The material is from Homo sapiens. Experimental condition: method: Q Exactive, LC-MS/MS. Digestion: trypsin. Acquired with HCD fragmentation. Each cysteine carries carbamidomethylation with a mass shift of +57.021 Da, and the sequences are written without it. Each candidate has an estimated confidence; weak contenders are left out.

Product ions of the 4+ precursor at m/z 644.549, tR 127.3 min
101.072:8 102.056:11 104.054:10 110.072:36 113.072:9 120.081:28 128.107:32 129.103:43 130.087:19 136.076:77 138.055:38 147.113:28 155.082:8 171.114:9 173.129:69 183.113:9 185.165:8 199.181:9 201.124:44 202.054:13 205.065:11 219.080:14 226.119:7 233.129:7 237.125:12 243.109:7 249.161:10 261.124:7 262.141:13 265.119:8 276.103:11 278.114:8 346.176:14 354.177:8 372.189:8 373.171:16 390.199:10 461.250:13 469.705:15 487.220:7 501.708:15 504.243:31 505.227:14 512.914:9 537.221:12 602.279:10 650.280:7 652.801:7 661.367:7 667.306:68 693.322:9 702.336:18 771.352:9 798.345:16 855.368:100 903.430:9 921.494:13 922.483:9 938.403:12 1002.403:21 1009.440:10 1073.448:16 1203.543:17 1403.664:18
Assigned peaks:
147.113 y1 +K
262.141 y2 +D
390.199 y3 +Q
504.243 y4 +N
667.306 y5 +Y
798.345 y6 +M
855.368 y7 +G
1002.403 y8 +M(ox)
501.708 y8^2
1073.448 y9 +A
537.221 y9^2
201.124 b2 +VT
1403.664 b13
702.336 b13^2
129.103 y1-H2O
130.087 y1-NH3
372.189 y3-H2O
373.171 y3-NH3
487.220 y4-NH3
650.280 y5-NH3
938.403 y8-CH4SO
469.705 y8-CH4SO^2
1009.440 y9-CH4SO
505.227 y9-CH4SO^2
183.113 b2-H2O
346.176 b3-H2O
173.129 a2
171.114 VA internal
205.065 M(ox)G internal
219.080 AM(ox) internal
237.125 TY-CO internal
243.109 NQ internal
265.119 TY internal
276.103 AM(ox)G internal
278.114 YN internal
101.072 imm Q
102.056 imm E
104.054 imm M
110.072 imm H
120.081 imm F
136.076 imm Y
Best match: VTYLVHNFEEGGGVAM(ox)GMYNQDK
Probability: 99%
Mods: oxidation on M16
Molecular formula: C112H167N29O37S2
Calculated monoisotopic mass: 2574.1519 Da
Share of listed intensity explained: 77%
Bond coverage: 11 of 22
From protein: Isocitrate dehydrogenase [NADP] cytoplasmic (IDH1, O75874)
Residues: 165-187
Species: Homo sapiens
Neutral mass: 2574.167 Da